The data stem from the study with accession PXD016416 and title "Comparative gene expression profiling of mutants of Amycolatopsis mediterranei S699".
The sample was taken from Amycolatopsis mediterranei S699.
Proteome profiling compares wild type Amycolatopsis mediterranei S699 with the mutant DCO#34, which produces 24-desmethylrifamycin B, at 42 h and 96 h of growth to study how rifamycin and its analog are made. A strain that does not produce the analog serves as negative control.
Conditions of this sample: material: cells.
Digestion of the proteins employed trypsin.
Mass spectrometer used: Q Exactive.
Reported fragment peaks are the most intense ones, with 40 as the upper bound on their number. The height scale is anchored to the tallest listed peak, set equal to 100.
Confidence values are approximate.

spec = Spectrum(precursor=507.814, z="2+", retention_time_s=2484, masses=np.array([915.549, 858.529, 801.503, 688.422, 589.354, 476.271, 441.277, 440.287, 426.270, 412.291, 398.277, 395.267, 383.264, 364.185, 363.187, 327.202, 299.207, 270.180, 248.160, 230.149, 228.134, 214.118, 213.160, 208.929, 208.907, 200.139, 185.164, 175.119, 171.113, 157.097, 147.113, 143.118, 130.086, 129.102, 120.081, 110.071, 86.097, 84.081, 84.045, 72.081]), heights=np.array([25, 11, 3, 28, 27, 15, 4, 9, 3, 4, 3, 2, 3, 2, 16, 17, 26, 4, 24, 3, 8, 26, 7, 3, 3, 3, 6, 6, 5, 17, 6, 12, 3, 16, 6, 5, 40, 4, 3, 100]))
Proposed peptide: VGGLVLIDTK
Estimated confidence: very high
Backbone bonds with an ion: 9 of 9
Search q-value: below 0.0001
Residues whose order the peaks leave open: none
Assigned peaks: immonium V (72.08); immonium K-NH3 (84.08); immonium L/I (86.10); a2 (129.10); y1-NH3 (130.09); int. GL-CO (143.12); y1 (147.11); b2 (157.10); int. GL (171.11); int. LV-CO (185.16); int. LV (213.16); b3 (214.12); int. GGL (228.13); y2-H2O (230.15); y2 (248.16); int. GLV (270.18); a4 (299.21); b4 (327.20); y3 (363.19); int. GLVL (383.26); a5 (398.28); b5 (426.27); y4 (476.27); y5 (589.35); y6 (688.42); y7 (801.50); y8 (858.53); y9 (915.55)